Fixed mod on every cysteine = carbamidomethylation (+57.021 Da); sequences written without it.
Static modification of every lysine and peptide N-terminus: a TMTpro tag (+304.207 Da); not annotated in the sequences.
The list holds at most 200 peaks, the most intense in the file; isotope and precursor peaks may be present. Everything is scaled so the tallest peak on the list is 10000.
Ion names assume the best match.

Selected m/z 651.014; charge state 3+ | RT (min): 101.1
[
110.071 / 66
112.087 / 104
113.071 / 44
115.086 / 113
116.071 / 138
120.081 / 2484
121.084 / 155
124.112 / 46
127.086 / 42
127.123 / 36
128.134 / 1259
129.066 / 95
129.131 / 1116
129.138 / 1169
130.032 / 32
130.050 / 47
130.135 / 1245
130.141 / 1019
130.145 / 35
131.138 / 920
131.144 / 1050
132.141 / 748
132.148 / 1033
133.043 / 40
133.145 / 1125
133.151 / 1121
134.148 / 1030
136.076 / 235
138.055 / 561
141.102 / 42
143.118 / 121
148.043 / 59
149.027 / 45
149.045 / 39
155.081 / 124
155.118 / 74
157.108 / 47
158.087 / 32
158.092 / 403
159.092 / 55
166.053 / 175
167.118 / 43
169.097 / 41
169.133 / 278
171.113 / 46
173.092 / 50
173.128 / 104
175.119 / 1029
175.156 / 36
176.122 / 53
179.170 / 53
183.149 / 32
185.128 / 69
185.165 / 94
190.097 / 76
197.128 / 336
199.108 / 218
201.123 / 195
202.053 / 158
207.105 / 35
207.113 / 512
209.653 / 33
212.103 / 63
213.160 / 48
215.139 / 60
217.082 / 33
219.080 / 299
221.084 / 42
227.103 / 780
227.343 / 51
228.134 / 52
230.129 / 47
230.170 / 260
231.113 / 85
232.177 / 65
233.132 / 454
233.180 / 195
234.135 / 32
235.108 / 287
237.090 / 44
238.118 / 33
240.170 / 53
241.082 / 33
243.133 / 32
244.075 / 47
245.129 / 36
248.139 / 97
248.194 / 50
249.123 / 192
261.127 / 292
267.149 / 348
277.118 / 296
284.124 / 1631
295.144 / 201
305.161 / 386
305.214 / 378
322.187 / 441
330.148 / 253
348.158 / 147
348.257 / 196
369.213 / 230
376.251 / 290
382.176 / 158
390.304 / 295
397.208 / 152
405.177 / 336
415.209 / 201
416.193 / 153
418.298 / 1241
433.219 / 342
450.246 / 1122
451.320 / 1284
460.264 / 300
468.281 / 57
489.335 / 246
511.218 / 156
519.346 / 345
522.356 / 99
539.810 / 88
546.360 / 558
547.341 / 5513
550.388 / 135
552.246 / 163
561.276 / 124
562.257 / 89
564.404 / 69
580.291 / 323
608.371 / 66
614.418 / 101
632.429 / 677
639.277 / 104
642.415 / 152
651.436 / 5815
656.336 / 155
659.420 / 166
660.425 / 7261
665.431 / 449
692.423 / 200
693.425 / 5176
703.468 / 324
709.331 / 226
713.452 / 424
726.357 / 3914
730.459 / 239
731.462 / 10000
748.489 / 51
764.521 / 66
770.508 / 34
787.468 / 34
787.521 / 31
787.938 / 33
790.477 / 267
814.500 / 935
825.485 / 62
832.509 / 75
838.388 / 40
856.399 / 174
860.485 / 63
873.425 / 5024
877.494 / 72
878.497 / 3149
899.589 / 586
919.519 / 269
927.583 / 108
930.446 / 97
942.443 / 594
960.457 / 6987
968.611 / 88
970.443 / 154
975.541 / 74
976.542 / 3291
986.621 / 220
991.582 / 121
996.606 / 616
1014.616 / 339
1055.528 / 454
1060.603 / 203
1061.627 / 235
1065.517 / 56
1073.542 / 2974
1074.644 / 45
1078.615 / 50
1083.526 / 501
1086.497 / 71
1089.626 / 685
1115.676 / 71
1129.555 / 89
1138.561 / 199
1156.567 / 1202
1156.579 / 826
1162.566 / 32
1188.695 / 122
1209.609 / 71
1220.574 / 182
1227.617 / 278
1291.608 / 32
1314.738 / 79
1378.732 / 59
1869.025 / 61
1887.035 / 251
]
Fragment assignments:
175.119  y1 +R
322.187  y2 +F
450.246  y3 +Q
726.357  y5 +FE
873.425  y6 +F
960.457  y7 +S
1073.542  y8 +L
1220.574  y9 +M(+15.99)
1291.608  y10 +A
418.298  b1 +L
547.341  b2 +E
660.425  b3 +L
731.462  b4 +A
878.497  b5 +M(+15.99)
991.582  b6 +L
1078.615  b7 +S
157.108  y1-18
158.092  y1-17
305.161  y2-17
433.219  y3-17
561.276  y4-18
562.257  y4-17
709.331  y5-17
856.399  y6-17
942.443  y7-18
1055.528  y8-18
1156.579  y9-64
1227.617  y10-64
642.415  b3-18
713.452  b4-18
814.500  b5-64
860.485  b5-18
927.583  b6-64
1014.616  b7-64
1060.603  b7-18
390.304  a1
519.346  a2
632.429  a3
703.468  a4
173.128  internal-LS-28
185.128  internal-LA
201.123  internal-LS
207.113  internal-SF-28
215.139  internal-EL-28
219.080  internal-AM(+15.99)
233.132  internal-M(+15.99)L-28
235.108  internal-SF
243.133  internal-EL
249.123  internal-FE-28
261.127  internal-M(+15.99)L
267.149  internal-FF-28
277.118  internal-FE
295.144  internal-FF
330.148  internal-M(+15.99)LS-18
348.158  internal-M(+15.99)LS
382.176  internal-SFF
405.177  internal-FEQ
511.218  internal-SFFE
552.246  internal-FFEQ
112.087  Imm-R-17
120.081  Imm-F
305.214  intact tag
127.123  reporter
128.134  reporter
129.131  reporter
129.138  reporter
130.135  reporter
130.141  reporter
130.145  reporter
131.138  reporter
131.144  reporter
132.141  reporter
132.148  reporter
133.145  reporter
133.151  reporter
134.148  reporter
121.084  Imm-F M+1
176.122  y1 M+1
234.135  internal-M(+15.99)L-28 M+1
Likeliest peptide: LELAM(+15.99)LSFFEQFR (confidence 0.99)
Molecular formula: C85[13C]7H140N18[15N]2O24S | Monoisotopic mass: 1950.0246 Da | Explained intensity: 69% | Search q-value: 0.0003

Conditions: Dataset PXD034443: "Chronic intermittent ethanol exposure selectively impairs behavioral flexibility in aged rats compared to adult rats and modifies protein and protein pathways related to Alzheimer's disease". The sample comes from Rattus norvegicus. Experimental condition: material: hippocampus; time: aged (70 weeks old at start); tmt mix: ethanol gavage and water gavage rats; fraction: 15. The sample was digested using trypsin. Spectra from Q Exactive HF.